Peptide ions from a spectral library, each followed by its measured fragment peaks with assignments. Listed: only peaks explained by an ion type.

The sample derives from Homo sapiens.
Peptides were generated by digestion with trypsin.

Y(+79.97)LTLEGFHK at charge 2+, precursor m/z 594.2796
216.039:0.089 (a1+); 284.172:0.057 (y2+)
329.124:0.636 (a2+); 357.114:0.067 (b2+)
407.215:0.116 (y7-H2O++); 430.180:0.087 (a3+)
440.158:0.060 (b3-H2O+); 458.168:0.288 (b3+)
470.252:0.043 (y4-H2O+); 472.758:0.124 (y8++)
488.263:0.037 (y4+); 553.240:0.138 (b4-H2O+)
585.270:0.231 (parent-H2O++); 599.287:0.069 (y5-H2O+)
617.302:0.448 (y5+); 730.392:0.033 (y6+)
813.434:0.059 (y7-H2O+); 831.441:1.000 (y7+)
944.524:0.043 (y8+)
Confidence in the match: 99%

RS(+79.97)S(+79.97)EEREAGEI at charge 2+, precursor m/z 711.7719
389.196:0.015 (y4+); 517.670:0.027 (b7++)
518.250:0.017 (y5+); 522.170:0.018 (b4-H3PO4+)
553.187:0.103 (b8++); 581.703:0.018 (b9++)
597.232:0.025 (b10-H3PO4++); 597.731:0.025 (b10-H3PO4++ iso1)
637.720:0.014 (b10-NH3++); 646.218:0.121 (b10++)
657.321:0.013 (y6-NH3+); 662.782:1.000 (parent-H3PO4++)
674.338:0.030 (y6+); 702.763:0.038 (parent-H2O++)
703.253:0.026 (parent-NH3++); 803.387:0.016 (y7+)
936.355:0.014 (b7-H3PO4+); 1001.453:0.012 (y9-H3PO4+)
1081.422:0.011 (y9-H2O+); 1099.451:0.012 (y9+)
Confidence in the match: 99%

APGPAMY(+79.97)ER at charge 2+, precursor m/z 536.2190
323.168:0.283 (b4+); 423.660:0.940 (y6++)
452.173:0.582 (y7++); 500.705:1.000 (y8++)
547.186:0.430 (y3+); 678.236:0.371 (y4+)
750.268:0.065 (b7-H2O+); 846.320:0.725 (y6+)
903.349:0.893 (y7+)
Confidence in the match: 99%